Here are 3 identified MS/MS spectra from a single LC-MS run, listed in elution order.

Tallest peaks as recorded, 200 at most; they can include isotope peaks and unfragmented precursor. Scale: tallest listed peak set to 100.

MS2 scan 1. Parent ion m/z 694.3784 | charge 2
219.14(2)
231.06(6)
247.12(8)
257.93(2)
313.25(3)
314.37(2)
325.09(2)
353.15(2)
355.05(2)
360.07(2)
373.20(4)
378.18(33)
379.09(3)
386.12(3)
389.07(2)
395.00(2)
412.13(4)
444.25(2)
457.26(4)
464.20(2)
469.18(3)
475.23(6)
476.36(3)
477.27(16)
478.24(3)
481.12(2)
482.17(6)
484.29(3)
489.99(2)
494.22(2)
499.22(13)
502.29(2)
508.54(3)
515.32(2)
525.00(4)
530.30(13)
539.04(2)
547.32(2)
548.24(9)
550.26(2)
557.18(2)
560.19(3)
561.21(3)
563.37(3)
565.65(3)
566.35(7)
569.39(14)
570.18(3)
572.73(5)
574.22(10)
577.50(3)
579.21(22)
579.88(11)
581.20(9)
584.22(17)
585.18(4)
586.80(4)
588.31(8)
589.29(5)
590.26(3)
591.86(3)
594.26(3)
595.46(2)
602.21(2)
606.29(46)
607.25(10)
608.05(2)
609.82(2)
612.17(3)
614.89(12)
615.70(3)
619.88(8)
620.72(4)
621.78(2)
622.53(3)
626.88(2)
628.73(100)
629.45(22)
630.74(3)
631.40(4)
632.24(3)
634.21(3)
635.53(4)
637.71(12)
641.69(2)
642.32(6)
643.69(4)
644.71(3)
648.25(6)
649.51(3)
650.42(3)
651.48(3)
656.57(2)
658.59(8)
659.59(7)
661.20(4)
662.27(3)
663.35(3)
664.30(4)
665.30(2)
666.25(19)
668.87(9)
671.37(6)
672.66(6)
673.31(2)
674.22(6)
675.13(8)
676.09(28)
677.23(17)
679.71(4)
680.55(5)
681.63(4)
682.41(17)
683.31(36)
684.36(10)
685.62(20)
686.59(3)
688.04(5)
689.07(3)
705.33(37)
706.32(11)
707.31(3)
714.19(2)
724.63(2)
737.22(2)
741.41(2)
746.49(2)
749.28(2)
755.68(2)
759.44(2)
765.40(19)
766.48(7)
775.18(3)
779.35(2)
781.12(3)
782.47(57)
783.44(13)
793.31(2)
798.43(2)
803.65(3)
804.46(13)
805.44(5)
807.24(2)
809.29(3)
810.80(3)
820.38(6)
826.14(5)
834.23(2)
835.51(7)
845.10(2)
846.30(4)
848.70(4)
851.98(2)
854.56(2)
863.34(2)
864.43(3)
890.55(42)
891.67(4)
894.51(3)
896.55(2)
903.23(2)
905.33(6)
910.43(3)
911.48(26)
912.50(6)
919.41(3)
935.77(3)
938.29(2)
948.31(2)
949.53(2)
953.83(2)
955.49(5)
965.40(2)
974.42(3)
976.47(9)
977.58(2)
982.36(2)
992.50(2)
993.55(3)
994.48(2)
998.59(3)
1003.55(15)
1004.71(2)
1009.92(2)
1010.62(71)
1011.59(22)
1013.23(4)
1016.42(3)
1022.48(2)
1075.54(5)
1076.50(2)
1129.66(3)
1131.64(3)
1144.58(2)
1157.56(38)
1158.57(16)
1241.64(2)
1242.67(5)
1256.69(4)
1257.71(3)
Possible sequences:
1) VVNVGDVVEVM[Oxidation]VL (confidence 0.99)
Calculated mass: 1386.7429 Da
Precursor mass error: -0.4 ppm
Specificity: one end was not made by the enzyme
Peak annotations:
- b10, 1010.62
- b8, 782.47
- y5, 606.29
- b11, 1157.56
- y6, 705.33
- b7, 683.31
- y3, 378.18
- b9, 911.48
- b10 isotope, 1011.59
- p-H2O++, 685.62
- b8-NH3, 765.40
- b7-NH3, 666.25
- b6, 584.22
- b11 isotope, 1158.57
- y4, 477.27
- b8 isotope, 783.44
- y7, 804.46
- y6 isotope, 706.32
- y5 isotope, 607.25
- b7 isotope, 684.36
- y9, 976.47
- y5-H2O, 588.31
- b8-NH3 isotope, 766.48
- b9 isotope, 912.50
- y2, 231.06
- y10, 1075.54
- y7 isotope, 805.44
- b12, 1256.69
- b6 isotope, 585.18
- y4 isotope, 478.24
- b10-NH3, 993.55
- b5, 469.18
- y3 isotope, 379.09
- b3, 313.25
- b12 isotope, 1257.71
- b10-NH3 isotope, 994.48
- y10 isotope, 1076.50
- b10-H2O, 992.50
- y9 isotope, 977.58

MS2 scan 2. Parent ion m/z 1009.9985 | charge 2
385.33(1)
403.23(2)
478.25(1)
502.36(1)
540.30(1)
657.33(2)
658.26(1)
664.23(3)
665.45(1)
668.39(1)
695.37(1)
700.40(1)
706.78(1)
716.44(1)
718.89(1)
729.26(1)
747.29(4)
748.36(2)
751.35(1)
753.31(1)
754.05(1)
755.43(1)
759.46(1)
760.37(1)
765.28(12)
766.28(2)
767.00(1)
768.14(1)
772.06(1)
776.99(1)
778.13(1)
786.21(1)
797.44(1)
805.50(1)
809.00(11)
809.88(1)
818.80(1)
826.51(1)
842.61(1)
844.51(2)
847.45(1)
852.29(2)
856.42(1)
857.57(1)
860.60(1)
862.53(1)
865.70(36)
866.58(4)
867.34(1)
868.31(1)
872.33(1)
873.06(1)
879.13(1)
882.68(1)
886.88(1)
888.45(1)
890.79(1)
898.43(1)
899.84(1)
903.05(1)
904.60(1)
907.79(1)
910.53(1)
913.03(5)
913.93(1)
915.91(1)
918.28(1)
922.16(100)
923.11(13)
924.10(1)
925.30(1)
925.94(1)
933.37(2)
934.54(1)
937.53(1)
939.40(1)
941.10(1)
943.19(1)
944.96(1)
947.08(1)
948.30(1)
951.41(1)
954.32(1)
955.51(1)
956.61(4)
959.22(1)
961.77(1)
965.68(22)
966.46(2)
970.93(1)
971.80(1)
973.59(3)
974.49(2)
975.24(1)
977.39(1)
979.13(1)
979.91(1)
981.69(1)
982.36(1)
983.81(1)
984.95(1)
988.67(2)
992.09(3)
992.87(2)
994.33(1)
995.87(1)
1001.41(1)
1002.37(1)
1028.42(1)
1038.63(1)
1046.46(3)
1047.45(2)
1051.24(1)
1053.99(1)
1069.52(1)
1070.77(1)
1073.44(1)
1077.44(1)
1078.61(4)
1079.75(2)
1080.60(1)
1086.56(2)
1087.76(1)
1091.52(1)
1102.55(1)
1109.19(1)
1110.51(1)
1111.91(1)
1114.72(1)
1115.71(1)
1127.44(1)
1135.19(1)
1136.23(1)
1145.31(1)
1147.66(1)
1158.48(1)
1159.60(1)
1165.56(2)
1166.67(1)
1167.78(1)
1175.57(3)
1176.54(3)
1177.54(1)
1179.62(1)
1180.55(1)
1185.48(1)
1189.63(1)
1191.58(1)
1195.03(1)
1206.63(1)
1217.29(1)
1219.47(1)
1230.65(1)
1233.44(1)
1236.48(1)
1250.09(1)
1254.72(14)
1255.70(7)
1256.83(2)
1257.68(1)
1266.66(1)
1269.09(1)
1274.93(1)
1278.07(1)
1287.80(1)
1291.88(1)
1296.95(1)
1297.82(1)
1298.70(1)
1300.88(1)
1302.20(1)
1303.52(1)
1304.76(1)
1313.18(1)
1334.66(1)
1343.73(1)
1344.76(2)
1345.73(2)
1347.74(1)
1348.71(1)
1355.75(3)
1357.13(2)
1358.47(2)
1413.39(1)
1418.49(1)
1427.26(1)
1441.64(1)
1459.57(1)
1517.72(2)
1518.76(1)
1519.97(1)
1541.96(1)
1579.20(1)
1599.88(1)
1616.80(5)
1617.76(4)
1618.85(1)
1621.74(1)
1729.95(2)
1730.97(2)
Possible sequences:
1) GFSGEDATPALEGADVVLISA (confidence 0.90)
Calculated mass: 2017.9844 Da
Precursor mass error: -1.0 ppm
Specificity: one end was not made by the enzyme
Peak annotations:
- y13, 1254.72
- b8, 765.28
- y13 isotope, 1255.70
- b17, 1616.80
- b17 isotope, 1617.76
- b8-H2O, 747.29
- y10, 973.59
- y14, 1355.75
- b11, 1046.46
- b7, 664.23
- b12, 1175.57
- b18, 1729.95
- b10, 933.37
- b8-H2O isotope, 748.36
- b8 isotope, 766.28
- b18 isotope, 1730.97
- y10 isotope, 974.49
- b11 isotope, 1047.45
- b10 isotope, 934.54

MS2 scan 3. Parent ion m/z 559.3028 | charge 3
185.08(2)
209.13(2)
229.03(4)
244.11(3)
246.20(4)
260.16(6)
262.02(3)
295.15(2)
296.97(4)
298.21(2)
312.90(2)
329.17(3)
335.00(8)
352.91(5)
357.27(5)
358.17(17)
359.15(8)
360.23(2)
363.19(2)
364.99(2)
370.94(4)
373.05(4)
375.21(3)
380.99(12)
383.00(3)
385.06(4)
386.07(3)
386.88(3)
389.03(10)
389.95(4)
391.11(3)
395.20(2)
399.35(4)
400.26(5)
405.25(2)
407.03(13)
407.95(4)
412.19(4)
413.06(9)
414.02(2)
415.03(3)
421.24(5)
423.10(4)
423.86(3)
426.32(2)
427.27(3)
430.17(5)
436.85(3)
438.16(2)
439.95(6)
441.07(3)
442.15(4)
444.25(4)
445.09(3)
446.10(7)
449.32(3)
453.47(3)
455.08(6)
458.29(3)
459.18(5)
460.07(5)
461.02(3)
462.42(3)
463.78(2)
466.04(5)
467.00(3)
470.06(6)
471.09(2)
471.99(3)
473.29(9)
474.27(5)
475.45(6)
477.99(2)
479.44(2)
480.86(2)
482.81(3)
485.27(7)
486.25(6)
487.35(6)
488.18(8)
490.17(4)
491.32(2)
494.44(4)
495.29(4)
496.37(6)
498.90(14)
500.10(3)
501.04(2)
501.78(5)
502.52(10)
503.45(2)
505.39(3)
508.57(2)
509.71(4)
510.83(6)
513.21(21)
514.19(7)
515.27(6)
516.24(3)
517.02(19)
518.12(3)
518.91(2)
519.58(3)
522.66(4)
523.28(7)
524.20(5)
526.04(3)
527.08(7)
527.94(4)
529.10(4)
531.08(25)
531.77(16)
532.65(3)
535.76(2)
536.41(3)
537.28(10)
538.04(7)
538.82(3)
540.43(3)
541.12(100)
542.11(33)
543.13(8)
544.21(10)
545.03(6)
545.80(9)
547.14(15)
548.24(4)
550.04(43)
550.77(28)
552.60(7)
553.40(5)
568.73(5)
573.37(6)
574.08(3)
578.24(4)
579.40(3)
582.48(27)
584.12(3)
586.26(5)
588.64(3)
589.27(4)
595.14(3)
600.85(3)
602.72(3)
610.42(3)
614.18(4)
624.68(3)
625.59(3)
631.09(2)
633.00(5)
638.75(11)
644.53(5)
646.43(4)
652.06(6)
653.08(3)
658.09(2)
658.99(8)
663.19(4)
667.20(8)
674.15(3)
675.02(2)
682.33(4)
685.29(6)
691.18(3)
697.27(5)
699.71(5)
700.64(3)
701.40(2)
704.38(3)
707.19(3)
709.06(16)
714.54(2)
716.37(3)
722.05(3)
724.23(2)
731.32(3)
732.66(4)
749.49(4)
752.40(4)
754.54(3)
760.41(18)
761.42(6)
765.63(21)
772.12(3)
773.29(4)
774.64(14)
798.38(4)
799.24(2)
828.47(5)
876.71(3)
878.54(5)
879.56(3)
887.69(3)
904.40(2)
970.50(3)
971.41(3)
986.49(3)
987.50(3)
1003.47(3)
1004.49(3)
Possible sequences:
1) GAEAALTALEM[Dioxidation]INVLK (confidence 0.90)
Calculated mass: 1674.8862 Da
Precursor mass error: +0.2 ppm
Peak annotations:
- y10++, 582.48
- b15++ or y14-H2O++, 765.63
- b6, 513.21
- y9++, 531.77
- b14++, 709.06
- y14++, 774.64
- y11++, 638.75
- b11++, 545.80
- y4, 473.29
- b6 isotope, 514.19
- b4, 329.17

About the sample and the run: Sample: Escherichia coli. The study asks how formylation or acetylation of initiator methionines affects their oxidation and their enzymatic reduction by methionine sulfoxide reductases. These two runs appear to be in vitro assays of a formylated MobB N-terminal substrate reduced by MsrA or by MsrB. Recorded for this sample: method: C18 nanoLC, Orbitrap Fusion Lumos, positive mode, DDA CID. Cleavage enzyme: trypsin. The technique used to fragment the peptides was CID. Expect fragment mass errors of up to 0.5 m/z.